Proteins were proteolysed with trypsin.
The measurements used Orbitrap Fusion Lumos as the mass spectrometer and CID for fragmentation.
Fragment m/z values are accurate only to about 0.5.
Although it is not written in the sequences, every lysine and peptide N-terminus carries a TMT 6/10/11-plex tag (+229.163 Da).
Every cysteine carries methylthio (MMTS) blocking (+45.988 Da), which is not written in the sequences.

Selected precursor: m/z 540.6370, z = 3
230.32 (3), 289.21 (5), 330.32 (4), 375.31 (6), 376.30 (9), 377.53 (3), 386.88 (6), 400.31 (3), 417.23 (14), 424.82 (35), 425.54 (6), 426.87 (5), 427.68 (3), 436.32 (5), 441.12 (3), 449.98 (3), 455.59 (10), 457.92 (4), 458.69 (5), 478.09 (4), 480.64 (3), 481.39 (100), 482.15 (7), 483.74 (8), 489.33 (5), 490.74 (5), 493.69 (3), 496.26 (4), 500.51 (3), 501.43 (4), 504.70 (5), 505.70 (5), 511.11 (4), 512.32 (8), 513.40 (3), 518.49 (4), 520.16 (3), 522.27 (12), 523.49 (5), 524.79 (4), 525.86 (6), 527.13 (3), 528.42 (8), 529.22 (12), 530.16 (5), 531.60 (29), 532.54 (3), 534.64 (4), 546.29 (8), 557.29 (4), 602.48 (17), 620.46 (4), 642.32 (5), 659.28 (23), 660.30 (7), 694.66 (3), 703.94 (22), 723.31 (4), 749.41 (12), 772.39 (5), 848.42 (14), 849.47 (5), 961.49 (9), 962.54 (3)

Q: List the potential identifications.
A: GYAVEVLLEQNR
Probability correct: 99%

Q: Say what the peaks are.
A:
289.21 → y2
417.23 → y3
546.29 → y4
659.28 → y5
772.39 → y6
386.88 → y6 2+
436.32 → y7 2+
620.46 → b4
749.41 → b5
848.42 → b6
424.82 → b6 2+
961.49 → b7
481.39 → b7 2+
602.48 → b9 2+
529.22 → y4-NH3
642.32 → y5-NH3
530.16 → y4-NH3 M+1
660.30 → y5 M+1
849.47 → b6 M+1
962.54 → b7 M+1